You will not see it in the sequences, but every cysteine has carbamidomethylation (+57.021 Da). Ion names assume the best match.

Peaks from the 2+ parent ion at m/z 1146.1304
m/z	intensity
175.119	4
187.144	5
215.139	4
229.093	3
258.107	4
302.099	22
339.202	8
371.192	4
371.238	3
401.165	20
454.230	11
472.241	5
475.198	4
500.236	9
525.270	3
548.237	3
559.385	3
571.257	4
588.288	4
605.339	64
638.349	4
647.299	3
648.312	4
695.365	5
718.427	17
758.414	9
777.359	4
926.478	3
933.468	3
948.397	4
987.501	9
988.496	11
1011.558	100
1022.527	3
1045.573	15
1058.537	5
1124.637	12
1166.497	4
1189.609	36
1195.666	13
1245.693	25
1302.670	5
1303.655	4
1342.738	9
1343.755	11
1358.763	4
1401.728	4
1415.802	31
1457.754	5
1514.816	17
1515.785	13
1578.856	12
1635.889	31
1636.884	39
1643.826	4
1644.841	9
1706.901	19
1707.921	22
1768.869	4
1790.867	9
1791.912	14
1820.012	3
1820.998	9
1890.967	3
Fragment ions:
y1 175.119
a2 187.144
b2 215.139
AGE internal 258.107
LAGE internal 371.192
b5-H2O 454.230
b5 472.241
y5 605.339
b7-H2O 638.349
b8-H2O 695.365
y6 718.427
b10 933.468
y9 1045.573
y11 1245.693
y12 1358.763
y13 1415.802
y14 1578.856
y15 1635.889
y15 iso1 1636.884
y16 1706.901
y17 1820.012
Best candidate: TLAGELAGYGITVNNVLPGYIR
Confidence in the match: high, 90%
PTMs: none | Formula: C104H167N27O31 | Calculated mass: 2290.2321 Da | Error: +6.2 ppm | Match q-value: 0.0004 | Measured neutral mass: 2290.246 Da | Order not fixed by the main ion series: T1-L2, A3-E5, T12-V13, N14-V16, P18-I21

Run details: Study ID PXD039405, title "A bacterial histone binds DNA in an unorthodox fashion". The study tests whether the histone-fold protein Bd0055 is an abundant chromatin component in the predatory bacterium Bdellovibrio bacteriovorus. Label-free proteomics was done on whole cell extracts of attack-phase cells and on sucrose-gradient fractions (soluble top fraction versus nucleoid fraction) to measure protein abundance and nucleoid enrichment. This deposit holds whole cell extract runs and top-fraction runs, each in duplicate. Conditions of this sample: organism: Bdellovibrio bacteriovorus; material: cells; extract: whole cell extract; method: Q Exactive, HCD, 120 min gradient. Protease used: trypsin. Precursors were fragmented using HCD.